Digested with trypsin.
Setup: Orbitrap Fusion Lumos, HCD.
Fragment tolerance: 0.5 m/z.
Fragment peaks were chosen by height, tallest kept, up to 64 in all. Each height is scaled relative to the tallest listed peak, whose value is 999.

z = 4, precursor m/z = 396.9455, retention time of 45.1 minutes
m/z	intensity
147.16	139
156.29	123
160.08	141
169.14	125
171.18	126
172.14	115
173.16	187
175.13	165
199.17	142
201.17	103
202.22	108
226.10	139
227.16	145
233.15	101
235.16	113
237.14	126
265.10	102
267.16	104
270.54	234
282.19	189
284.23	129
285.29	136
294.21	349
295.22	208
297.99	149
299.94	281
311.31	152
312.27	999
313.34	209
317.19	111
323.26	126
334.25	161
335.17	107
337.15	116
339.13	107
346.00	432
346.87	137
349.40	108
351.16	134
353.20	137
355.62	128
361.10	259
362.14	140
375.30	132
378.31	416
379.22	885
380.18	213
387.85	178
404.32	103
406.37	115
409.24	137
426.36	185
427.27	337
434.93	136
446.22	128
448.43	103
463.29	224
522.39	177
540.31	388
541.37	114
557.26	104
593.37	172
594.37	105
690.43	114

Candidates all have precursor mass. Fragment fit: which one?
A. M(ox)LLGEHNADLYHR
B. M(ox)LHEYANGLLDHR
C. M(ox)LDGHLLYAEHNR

Candidate B.

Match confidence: 99%
Assigned peaks: 175.13 = y1+ | 233.15 = a2+ | 294.21 = y2-H2O+ | 312.27 = y2+ | 346.00 = b5++ | 427.27 = y3+ | 448.43 = y8++ | 540.31 = y4+ | 541.37 = y4+ M+1 | 690.43 = b5+